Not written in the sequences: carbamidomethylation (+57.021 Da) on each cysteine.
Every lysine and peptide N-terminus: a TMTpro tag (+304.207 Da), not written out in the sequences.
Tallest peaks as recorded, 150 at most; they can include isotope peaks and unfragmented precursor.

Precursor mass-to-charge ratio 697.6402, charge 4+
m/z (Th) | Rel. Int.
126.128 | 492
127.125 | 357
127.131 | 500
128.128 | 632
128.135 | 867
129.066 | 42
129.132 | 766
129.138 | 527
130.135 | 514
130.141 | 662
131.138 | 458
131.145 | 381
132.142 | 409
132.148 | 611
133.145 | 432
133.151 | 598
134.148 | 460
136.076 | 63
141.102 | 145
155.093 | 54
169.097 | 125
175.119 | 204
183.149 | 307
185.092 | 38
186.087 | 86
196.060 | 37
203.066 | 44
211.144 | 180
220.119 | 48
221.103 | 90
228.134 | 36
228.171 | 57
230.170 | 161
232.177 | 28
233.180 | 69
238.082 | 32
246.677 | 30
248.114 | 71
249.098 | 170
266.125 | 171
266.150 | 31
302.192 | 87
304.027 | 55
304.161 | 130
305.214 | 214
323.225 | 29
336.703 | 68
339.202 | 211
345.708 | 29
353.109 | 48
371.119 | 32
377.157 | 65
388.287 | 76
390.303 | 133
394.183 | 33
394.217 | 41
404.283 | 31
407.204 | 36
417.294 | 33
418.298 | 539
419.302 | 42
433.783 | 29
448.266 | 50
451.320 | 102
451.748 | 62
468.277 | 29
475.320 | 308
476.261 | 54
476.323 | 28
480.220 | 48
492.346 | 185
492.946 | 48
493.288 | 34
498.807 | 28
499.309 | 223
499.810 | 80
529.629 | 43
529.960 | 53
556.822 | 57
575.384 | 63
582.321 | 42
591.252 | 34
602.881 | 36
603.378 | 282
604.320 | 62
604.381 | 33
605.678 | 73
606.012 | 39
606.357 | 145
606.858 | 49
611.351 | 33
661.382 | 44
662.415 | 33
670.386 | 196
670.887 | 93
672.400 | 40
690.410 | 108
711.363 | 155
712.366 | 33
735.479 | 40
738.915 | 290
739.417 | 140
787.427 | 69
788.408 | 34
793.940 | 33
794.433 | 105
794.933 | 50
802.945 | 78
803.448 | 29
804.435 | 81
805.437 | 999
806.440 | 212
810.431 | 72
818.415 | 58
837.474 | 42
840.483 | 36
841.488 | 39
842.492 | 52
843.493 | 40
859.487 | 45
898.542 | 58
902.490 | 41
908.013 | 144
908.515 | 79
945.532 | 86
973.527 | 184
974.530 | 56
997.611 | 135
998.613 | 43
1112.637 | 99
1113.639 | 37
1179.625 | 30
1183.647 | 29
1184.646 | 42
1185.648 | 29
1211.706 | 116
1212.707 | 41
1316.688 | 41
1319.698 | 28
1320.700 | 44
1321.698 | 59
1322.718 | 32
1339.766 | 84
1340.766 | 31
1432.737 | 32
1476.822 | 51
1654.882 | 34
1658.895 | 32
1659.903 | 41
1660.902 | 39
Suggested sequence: LGQSDPAPLQHQVDVYQKR
Conf.: near certain, 99%
Competing matches: none in contention
Chemical formula: C111[13C]14H201N31[15N]4O36 | Theoretical neutral mass: 2786.5325 Da | Mass error: -0.3 ppm | Backbone bonds with an ion: 17 of 18 | From protein: Transketolase (Tkt, P50137) | Organism: Rattus norvegicus | Neutral mass: 2786.532 Da
Ions assigned:
- 126.128: tag reporter
- 127.125: tag reporter
- 127.131: tag reporter
- 128.128: tag reporter
- 128.135: tag reporter
- 129.132: tag reporter
- 129.138: tag reporter
- 130.135: tag reporter
- 130.141: tag reporter
- 131.138: tag reporter
- 131.145: tag reporter
- 132.142: tag reporter
- 132.148: tag reporter
- 133.145: tag reporter
- 133.151: tag reporter
- 134.148: tag reporter
- 136.076: imm(Y)
- 141.102: internal PA-CO
- 169.097: internal PA
- 175.119: y1
- 183.149: internal PL-CO
- 186.087: internal GQ
- 203.066: internal SD
- 211.144: internal PL
- 228.134: internal QV
- 266.125: internal QH
- 266.150: internal PAP
- 305.214: whole tag
- 339.202: internal PLQ
- 390.303: a1
- 394.183: internal QHQ
- 418.298: b1
- 419.302: b1 iso1
- 475.320: b2
- 476.261: internal PLQH
- 476.323: b2 iso1
- 480.220: internal HQVD
- 492.946: y9 3+
- 499.309: y5 2+
- 499.810: y5 2+ iso1
- 556.822: y6 2+
- 575.384: a3
- 603.378: b3
- 604.320: internal PLQHQ
- 604.381: b3 iso1
- 605.678: y12 3+
- 606.012: y12 3+ iso1
- 606.357: y7 2+
- 606.858: y7 2+ iso1
- 661.382: y8-H2O 2+
- 662.415: a4
- 670.386: y8 2+
- 670.887: y8 2+ iso1
- 672.400: b4-H2O
- 690.410: b4
- 735.479: y3
- 738.915: y9 2+
- 739.417: y9 2+ iso1
- 787.427: b5-H2O
- 788.408: b5-NH3
- 793.940: y10-H2O 2+
- 794.433: y10-NH3 2+
- 794.933: y10-NH3 2+ iso1
- 802.945: y10 2+
- 803.448: y10 2+ iso1
- 805.437: b5
- 806.440: b5 iso1
- 859.487: y11 2+
- 898.542: y4
- 902.490: b6
- 908.013: y12 2+
- 908.515: y12 2+ iso1
- 945.532: a7
- 973.527: b7
- 974.530: b7 iso1
- 997.611: y5
- 998.613: y5 iso1
- 1112.637: y6
- 1113.639: y6 iso1
- 1211.706: y7
- 1212.707: y7 iso1
- 1339.766: y8
- 1340.766: y8 iso1
- 1476.822: y9
- 1658.895: b13-NH3
- 1659.903: b13-NH3 iso1
- 1660.902: b13-NH3 iso2

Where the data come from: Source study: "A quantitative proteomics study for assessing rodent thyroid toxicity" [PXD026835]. organism=Rattus norvegicus. Peptides were produced with trypsin as the protease. Recorded with HCD fragmentation (instrument: Q Exactive HF).